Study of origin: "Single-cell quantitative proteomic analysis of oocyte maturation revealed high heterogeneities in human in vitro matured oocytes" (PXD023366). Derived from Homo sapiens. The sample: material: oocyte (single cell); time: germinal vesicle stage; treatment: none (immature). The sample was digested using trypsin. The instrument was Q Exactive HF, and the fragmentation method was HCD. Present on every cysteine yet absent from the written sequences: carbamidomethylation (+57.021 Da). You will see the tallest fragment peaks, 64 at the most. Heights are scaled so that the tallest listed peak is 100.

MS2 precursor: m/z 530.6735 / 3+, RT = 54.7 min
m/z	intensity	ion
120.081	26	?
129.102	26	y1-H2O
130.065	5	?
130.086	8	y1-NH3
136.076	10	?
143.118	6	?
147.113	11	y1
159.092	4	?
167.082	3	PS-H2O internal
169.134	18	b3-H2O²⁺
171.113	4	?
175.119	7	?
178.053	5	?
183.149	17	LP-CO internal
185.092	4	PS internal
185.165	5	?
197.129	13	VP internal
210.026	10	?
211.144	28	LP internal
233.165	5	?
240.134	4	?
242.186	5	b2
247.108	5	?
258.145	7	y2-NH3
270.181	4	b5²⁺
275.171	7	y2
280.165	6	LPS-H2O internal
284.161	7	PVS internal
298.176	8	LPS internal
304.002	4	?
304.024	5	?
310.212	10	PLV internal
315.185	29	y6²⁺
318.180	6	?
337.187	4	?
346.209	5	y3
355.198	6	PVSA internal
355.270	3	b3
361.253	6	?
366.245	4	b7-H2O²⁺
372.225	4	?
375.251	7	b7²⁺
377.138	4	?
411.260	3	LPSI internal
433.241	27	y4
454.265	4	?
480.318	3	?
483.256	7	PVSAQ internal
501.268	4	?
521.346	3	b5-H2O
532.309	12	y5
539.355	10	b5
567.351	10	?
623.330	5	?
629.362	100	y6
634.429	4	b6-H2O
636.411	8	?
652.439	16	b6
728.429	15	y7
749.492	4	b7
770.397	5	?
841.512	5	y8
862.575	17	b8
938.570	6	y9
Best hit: LKLPSIPLVPVSAQK, probability 99%
Elemental formula: C75H132N18O19 | Calculated mass: 1588.9916 Da | Intensity explained: 73% | Bonds covered: 12 of 14 | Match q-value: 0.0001 | Species: Homo sapiens | Neutral mass: 1588.999 Da | Order not fixed by the main ion series: L1-K2, P4-S5